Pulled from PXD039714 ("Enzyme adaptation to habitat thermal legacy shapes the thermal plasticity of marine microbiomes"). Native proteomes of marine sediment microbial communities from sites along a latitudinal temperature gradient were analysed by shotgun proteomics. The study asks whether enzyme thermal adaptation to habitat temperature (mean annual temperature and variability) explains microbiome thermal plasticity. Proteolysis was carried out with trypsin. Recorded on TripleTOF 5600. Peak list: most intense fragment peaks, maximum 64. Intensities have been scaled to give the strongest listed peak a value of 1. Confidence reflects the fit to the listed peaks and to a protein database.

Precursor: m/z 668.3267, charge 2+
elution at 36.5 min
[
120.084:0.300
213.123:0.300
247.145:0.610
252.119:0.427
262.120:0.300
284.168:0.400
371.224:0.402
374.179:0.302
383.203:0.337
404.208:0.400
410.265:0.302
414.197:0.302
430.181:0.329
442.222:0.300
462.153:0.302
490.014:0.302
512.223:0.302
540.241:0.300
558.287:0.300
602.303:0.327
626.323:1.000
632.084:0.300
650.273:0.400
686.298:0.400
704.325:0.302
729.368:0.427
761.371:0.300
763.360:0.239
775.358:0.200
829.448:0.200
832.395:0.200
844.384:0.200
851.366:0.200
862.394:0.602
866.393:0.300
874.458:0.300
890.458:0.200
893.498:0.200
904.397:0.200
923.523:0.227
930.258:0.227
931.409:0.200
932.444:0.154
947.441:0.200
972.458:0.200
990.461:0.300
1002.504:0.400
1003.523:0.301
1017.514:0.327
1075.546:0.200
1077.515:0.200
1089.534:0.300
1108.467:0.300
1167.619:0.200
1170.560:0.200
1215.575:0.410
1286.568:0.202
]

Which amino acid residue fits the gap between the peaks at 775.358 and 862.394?
The peaks are 87.036 apart, matching serine (S) with residue mass 87.032.

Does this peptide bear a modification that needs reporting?
No, none to report.

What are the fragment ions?
F immonium: 120.084
b2: 247.145
y3: 404.208
y6-H2O: 686.298
y6: 704.325
b7-H2O: 729.368
y7: 775.358
y8-H2O: 844.384
y8: 862.394
b9: 932.444
y9: 990.461
y10: 1089.534

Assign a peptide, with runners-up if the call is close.
VFVQSADANEQK
Chance of being right: 0.99

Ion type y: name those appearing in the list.
y3, y6, y7, y8, y9 and y10.